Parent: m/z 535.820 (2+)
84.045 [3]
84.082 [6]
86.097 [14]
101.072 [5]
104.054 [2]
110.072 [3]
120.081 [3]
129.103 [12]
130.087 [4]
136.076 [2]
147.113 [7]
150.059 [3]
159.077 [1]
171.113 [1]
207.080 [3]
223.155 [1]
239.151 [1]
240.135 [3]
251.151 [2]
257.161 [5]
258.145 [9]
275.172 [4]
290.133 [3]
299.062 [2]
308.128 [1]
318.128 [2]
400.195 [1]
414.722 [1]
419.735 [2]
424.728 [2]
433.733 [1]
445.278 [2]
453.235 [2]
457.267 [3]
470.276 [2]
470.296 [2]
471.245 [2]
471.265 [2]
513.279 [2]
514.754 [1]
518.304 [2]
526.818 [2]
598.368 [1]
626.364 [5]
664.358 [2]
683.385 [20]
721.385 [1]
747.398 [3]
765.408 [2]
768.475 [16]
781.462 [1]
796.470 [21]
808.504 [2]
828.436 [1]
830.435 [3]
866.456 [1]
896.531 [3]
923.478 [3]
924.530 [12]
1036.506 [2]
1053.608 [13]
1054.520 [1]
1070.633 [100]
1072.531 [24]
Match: GRGEIIGIQK (70%); AVRLADGLQK (30%)
More than one sequence is compatible with the scan.
Peaks accounted for (first sequence): y1 (147.113), y2 (275.172), y4 (445.278), b4 (400.195), b5 (513.279), b6 (626.364), b7 (683.385), b8 (796.470), b9 (924.530), y1-H2O (129.103), y1-NH3 (130.087), y2-H2O (257.161), y2-NH3 (258.145), a6 (598.368), a8 (768.475), a9 (896.531), p-H2O^2 (526.818), p (1070.633), Imm-E-H2O (84.045), Imm-K-NH3 (84.082), Imm-L/I (86.097), Imm-Q (101.072)
Likely interfering peptide: MRKTFTTGM [z=2] - y1 (150.059), y2 (207.080), y3 (308.128), b5 (664.358), b6 (765.408), b7 (866.456), b8 (923.478)

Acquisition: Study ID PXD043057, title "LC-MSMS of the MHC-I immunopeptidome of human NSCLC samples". Organism(s): Homo sapiens. No protease was added before measurement. Note that the instrument was orbitrap.